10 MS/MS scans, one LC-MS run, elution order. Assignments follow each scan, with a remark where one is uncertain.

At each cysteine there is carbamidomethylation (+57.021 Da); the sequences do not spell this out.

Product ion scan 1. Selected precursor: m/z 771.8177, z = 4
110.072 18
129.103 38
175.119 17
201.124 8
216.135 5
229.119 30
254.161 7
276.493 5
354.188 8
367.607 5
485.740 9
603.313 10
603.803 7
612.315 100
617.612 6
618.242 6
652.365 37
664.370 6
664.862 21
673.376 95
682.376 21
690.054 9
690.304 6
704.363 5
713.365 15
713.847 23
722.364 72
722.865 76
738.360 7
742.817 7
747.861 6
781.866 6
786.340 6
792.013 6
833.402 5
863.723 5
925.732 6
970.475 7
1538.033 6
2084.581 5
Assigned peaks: 175.119 -> y1 +R, 833.402 -> y8, 970.475 -> y9 +H, 485.740 -> y9++, 612.315 -> y11++ +PR, 229.119 -> b2 +ID, 603.313 -> y11-H2O++, 603.803 -> y11-NH3++, 201.124 -> a2, 110.072 -> immonium H
Suggested sequence: IDAS(ph)KNEEDEGHSNSS(ph)PRHSEAATAQR selected as M+1
Assignment confidence: very low, 30%
Also possible: IDASKNEEDEGHS(ph)NSS(ph)PRHSEAATAQR selected as M+1, very low, 15%; IDASKNEEDEGHSNS(ph)S(ph)PRHSEAATAQR selected as M+1, very low, 10%

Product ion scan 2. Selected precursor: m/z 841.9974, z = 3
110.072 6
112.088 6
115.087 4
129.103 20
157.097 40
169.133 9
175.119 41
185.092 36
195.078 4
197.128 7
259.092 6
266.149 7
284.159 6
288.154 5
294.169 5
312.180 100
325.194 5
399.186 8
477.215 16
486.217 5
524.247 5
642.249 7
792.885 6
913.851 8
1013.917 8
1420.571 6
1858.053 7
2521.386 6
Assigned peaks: 175.119 -> y1 +R, 312.180 -> y2 +H, 185.092 -> b2 +SP, 284.159 -> b3 +V, 399.186 -> b4 +D, 486.217 -> b5 +S, 294.169 -> y2-H2O, 477.215 -> y8-H3PO4++, 913.851 -> y16-H3PO4++, 1013.917 -> y18-H3PO4++, 266.149 -> b3-H2O, 157.097 -> a2, 169.133 -> internal-PV-CO, 197.128 -> internal-PV, 288.154 -> internal-SLS, 110.072 -> immonium H, 112.088 -> immonium R-NH3
Suggested sequence: SPVDSLSSCSSSYDGS(ph)DREDHR selected as M+1
Assignment confidence: medium, 80%

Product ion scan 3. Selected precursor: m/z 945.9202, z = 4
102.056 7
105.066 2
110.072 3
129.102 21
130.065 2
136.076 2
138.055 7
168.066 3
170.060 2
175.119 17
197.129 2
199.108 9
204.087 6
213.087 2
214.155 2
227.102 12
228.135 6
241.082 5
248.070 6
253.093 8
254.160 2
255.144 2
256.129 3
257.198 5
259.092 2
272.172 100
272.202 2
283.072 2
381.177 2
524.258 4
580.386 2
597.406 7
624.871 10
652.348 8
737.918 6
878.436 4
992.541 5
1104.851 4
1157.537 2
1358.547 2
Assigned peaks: 175.119 -> y1 +R, 272.172 -> y2 +P, 524.258 -> y4 +HD, 256.129 -> y6+++ +EI, 257.198 -> b2 +KK, 129.102 -> b2++, 597.406 -> b5 +VQI, 624.871 -> b11++, 737.918 -> b13++ +PE, 254.160 -> y2-H2O, 255.144 -> y2-NH3, 580.386 -> b5-NH3, 197.129 -> internal-PV, 199.108 -> internal-PE-CO, 213.087 -> internal-PD, 227.102 -> internal-PE, 228.135 -> internal-VQ, 241.082 -> internal-EE-H2O, 253.093 -> internal-HD, 259.092 -> internal-EE, 102.056 -> immonium E, 110.072 -> immonium H, 136.076 -> immonium Y
Suggested sequence: KKVQIPVSRPDPEPVS(ph)DNEEDS(ph)YDEEIHDPR selected as M+1
Assignment confidence: low, 40%
Also possible: KKVQIPVSRPDPEPVS(ph)DNEEDSY(ph)DEEIHDPR selected as M+1, very low, 20%; KKVQIPVSRPDPEPVSDNEEDS(ph)Y(ph)DEEIHDPR selected as M+1, very low, 20%

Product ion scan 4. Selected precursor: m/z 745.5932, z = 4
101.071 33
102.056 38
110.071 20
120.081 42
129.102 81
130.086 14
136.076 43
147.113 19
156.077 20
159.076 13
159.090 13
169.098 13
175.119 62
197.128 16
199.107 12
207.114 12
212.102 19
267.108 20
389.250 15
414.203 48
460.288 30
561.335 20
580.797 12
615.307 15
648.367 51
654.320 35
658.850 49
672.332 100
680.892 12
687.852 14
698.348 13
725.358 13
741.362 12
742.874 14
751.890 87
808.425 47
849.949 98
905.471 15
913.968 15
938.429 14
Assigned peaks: 175.119 -> y1 +R, 389.250 -> y3 +TL, 460.288 -> y4 +A, 561.335 -> y5 +T, 648.367 -> y6 +S, 580.797 -> y11++, 658.850 -> y12++ +R, 751.890 -> y13++ +W, 808.425 -> y14++ +L, 615.307 -> b5, 672.332 -> b6 +G, 849.949 -> y15-H3PO4++, 654.320 -> b6-H2O, 102.056 -> a1, 159.076 -> internal-TG, 101.071 -> immonium Q, 159.090 -> immonium W
Suggested sequence: EREVTGSS(ph)QQT(ph)LWRPEGTQSTATLR selected as M+1
Assignment confidence: low, 60%
Also possible: EREVTGS(ph)SQQT(ph)LWRPEGTQSTATLR selected as M+1, very low, 30%; EREVTGS(ph)S(ph)QQTLWRPEGTQSTATLR selected as M+1, very low, 5%

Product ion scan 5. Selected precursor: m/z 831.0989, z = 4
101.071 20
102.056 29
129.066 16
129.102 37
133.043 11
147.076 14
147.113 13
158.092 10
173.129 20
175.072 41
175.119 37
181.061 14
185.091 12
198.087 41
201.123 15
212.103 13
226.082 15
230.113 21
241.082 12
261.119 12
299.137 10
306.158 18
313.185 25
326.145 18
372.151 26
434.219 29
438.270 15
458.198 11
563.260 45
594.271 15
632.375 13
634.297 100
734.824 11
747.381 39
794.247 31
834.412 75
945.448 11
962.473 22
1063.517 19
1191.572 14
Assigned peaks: 175.119 -> y1 +R, 306.158 -> y2 +M, 434.219 -> y3 +Q, 563.260 -> y4 +E, 634.297 -> y5 +A, 747.381 -> y6 +L, 834.412 -> y7 +S, 962.473 -> y8 +Q, 1063.517 -> y9 +T, 1191.572 -> y11 +GA, 175.072 -> b2 +SS, 158.092 -> y1-NH3, 945.448 -> y8-NH3, 372.151 -> b4-H2O, 147.076 -> a2, 129.066 -> internal-GA, 173.129 -> internal-SL-CO, 185.091 -> internal-PS, 201.123 -> internal-SL, 212.103 -> internal-PGG, 230.113 -> internal-TQ, 326.145 -> internal-PGGN, 101.071 -> immonium Q, 102.056 -> immonium E, 133.043 -> immonium C(cam)
Suggested sequence: SSSQPSSCCSDPS(ph)KPGGNVEGATQSLAEQMR selected as M+2
Assignment confidence: very low, 20%
Also possible: SSSQPSSCCS(ph)DPSKPGGNVEGATQSLAEQMR selected as M+2, very low, 20%; SSS(ph)QPSSCCSDPSKPGGNVEGATQSLAEQMR selected as M+2, very low, 15%; SSSQPSS(ph)CCSDPSKPGGNVEGATQSLAEQMR selected as M+2, very low, 15%

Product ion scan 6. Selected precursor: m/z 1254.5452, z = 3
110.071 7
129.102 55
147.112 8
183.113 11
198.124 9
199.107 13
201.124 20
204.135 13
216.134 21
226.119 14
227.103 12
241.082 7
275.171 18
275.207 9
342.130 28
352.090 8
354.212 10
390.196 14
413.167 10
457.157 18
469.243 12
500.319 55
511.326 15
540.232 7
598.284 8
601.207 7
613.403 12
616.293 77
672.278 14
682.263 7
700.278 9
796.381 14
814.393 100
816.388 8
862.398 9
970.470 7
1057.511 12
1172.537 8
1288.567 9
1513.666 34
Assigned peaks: 147.112 -> y1 +K, 204.135 -> y2 +G, 275.171 -> y3 +A, 390.196 -> y4 +D, 616.293 -> y6 +PE, 814.393 -> y8 +PT, 970.470 -> y10 +GV, 1057.511 -> y11 +S, 1172.537 -> y12 +D, 1513.666 -> y15 +PED, 216.134 -> b2 +SK, 862.398 -> b8, 129.102 -> y1-H2O, 598.284 -> y6-H2O, 796.381 -> y8-H2O, 198.124 -> b2-H2O, 199.107 -> b2-NH3, 469.243 -> b5-H3PO4, 227.103 -> internal-PE, 342.130 -> internal-PED, 352.090 -> internal-PSS(ph), 413.167 -> internal-PEDA, 457.157 -> internal-PEDD, 540.232 -> internal-PTPED, 601.207 -> internal-PEDDSG
Suggested sequence: SKPSS(ph)PVVS(ph)EKEFNLDDNIPEDDSGVPTPEDAGK selected as M+2
Assignment confidence: low, 50%
Also possible: SKPSS(ph)PVVS(ph)EKEFNLDDN(deam)IPEDDSGVPTPEDAGK selected as M+1, very low, 20%; SKPSS(ph)PVVS(ph)EKEFN(deam)LDDNIPEDDSGVPTPEDAGK selected as M+1, very low, 10%; SKPS(ph)SPVVS(ph)EKEFNLDDNIPEDDSGVPTPEDAGK selected as M+2, very low, 10%

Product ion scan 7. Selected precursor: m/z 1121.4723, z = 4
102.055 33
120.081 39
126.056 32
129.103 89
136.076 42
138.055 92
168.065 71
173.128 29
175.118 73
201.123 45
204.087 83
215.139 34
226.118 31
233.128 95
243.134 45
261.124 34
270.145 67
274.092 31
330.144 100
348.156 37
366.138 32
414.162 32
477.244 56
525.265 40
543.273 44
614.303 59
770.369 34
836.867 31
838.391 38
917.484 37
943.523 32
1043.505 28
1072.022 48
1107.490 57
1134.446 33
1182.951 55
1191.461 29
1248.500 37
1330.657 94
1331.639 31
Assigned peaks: 175.118 -> y1 +R, 477.244 -> y4 +STN, 614.303 -> y5 +H, 838.391 -> y7 +SH, 1134.446 -> y9 +S(ph)E, 917.484 -> b9, 1330.657 -> b13, 1107.490 -> y10-H3PO4, 1182.951 -> y21-H3PO4++, 270.145 -> b3-H2O, 543.273 -> b6-H2O, 330.144 -> internal-PYS-H2O, 348.156 -> internal-PYS, 414.162 -> internal-PDSN, 102.055 -> immonium E, 136.076 -> immonium Y
Suggested sequence: SSISSVLKDPDSNPYSLLDNTES(ph)DQTADTDAS(ph)ESHHSTNR selected as M+2
Assignment confidence: very low, 15%
Also possible: SSISSVLKDPDSNPYSLLDNT(ph)ESDQTADTDAS(ph)ESHHSTNR selected as M+2, very low, 15%; SSISSVLKDPDSNPYSLLDNTESDQT(ph)ADTDAS(ph)ESHHSTNR selected as M+2, very low, 5%

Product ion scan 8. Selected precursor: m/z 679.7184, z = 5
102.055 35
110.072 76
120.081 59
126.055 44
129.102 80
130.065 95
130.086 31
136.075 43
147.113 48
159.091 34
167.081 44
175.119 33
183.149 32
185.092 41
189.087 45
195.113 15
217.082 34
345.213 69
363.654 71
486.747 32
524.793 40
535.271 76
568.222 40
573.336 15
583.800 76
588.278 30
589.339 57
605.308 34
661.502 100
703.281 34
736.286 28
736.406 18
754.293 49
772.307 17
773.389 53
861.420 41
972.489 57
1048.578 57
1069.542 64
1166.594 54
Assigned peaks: 147.113 -> y1 +K, 345.213 -> y3 +PT, 589.339 -> y5 +PF, 736.406 -> y6 +F, 1048.578 -> y9 +PSK, 524.793 -> y9++, 772.307 -> b6, 129.102 -> y1-H2O, 130.086 -> y1-NH3, 568.222 -> b5-H2O, 754.293 -> b6-H2O, 102.055 -> a1, 110.072 -> immonium H, 120.081 -> immonium F, 159.091 -> immonium W
Suggested sequence: EMTHSWPPPLTAIHT(ph)PS(ph)TAEPSKFPFPTK selected as M+2
Assignment confidence: very low, 15%
Also possible: EMTHSWPPPLT(ph)AIHT(ph)PSTAEPSKFPFPTK selected as M+2, very low, 15%; EMTHSWPPPLT(ph)AIHTPS(ph)TAEPSKFPFPTK selected as M+2, very low, 5%; EMTHSWPPPLTAIHT(ph)PST(ph)AEPSKFPFPTK selected as M+2, very low, 5%

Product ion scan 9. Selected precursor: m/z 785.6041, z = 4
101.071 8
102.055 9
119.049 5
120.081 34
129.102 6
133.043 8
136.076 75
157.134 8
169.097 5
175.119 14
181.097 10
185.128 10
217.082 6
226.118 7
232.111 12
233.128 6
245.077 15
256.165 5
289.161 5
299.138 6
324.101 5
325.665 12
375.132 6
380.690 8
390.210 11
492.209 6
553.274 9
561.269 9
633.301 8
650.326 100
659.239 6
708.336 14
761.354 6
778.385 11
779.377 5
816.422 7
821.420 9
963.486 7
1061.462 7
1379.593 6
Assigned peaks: 175.119 -> y1 +R, 289.161 -> y2 +N, 390.210 -> y3 +T, 553.274 -> y4 +Y, 650.326 -> y5 +P, 325.665 -> y5++, 778.385 -> y6 +Q, 1379.593 -> y11, 185.128 -> b2 +AL, 256.165 -> b3 +A, 1061.462 -> b10, 633.301 -> y5-NH3, 761.354 -> y6-NH3, 380.690 -> y6-H2O++, 816.422 -> b9-H3PO4, 963.486 -> b10-H3PO4, 157.134 -> a2, 169.097 -> internal-AP, 217.082 -> internal-DE-CO, 226.118 -> internal-QP, 245.077 -> internal-DE, 324.101 -> internal-YC, 375.132 -> internal-CVD, 659.239 -> internal-PS(ph)PPAE, 101.071 -> immonium Q, 102.055 -> immonium E, 120.081 -> immonium F, 133.043 -> immonium C(cam), 136.076 -> immonium Y
Suggested sequence: ALAPS(ph)PPAEFIYYCVDEDELQPYTNR selected as M+1
Assignment confidence: fairly high, 85%
Elemental formula: C138H201N32O48PS
Bonds covered: 10 of 25

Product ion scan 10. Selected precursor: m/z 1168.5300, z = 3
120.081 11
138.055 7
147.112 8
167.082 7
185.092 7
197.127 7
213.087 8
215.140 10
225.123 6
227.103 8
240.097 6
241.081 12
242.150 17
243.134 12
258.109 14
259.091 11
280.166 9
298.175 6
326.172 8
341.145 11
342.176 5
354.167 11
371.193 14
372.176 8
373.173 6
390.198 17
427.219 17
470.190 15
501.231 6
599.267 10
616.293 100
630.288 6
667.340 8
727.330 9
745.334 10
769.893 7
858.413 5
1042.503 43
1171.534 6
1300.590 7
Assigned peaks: 147.112 -> y1 +K, 390.198 -> y3 +NE, 616.293 -> y5 +PE, 745.334 -> y6 +E, 373.173 -> y6++, 858.413 -> y7 +L, 1042.503 -> y9 +PS, 1171.534 -> y10 +E, 1300.590 -> y11 +E, 501.231 -> y4-H2O, 599.267 -> y5-NH3, 727.330 -> y6-H2O, 213.087 -> b2-H2O, 326.172 -> b3-H2O, 667.340 -> b6-H2O, 167.082 -> internal-PS-H2O, 185.092 -> internal-PS, 197.127 -> internal-TI-H2O, 215.140 -> internal-TI, 225.123 -> internal-EI-H2O, 227.103 -> internal-EP, 240.097 -> internal-QE-H2O, 241.081 -> internal-EE-H2O, 242.150 -> internal-LQ, 243.134 -> internal-EI, 258.109 -> internal-QE, 259.091 -> internal-EE, 280.166 -> internal-PSL-H2O, 298.175 -> internal-PSL, 341.145 -> internal-PEN, 342.176 -> internal-INN, 354.167 -> internal-EIE-H2O, 371.193 -> internal-LQE, 372.176 -> internal-EIE, 427.219 -> internal-EPSL, 470.190 -> internal-EPEN, 120.081 -> immonium F
Suggested sequence: ETINNLDTS(ph)SSDFTILQEIEEPSLEPENEK selected as M+2
Assignment confidence: very low, 25%
Also possible: ETINNLDTSS(ph)SDFTILQEIEEPSLEPENEK selected as M+2, very low, 20%; ETINNLDTSSS(ph)DFTILQEIEEPSLEPENEK selected as M+2, very low, 20%; ETINNLDT(ph)SSSDFTILQEIEEPSLEPENEK selected as M+2, very low, 10%

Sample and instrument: Derived from Homo sapiens. Sample conditions: health: multiple myeloma; strain: MM.1S; extract: phosphopeptide enrichment (Fe3+-IMAC). The digesting enzyme was trypsin. The instrument was Q Exactive Plus, and the fragmentation method was HCD.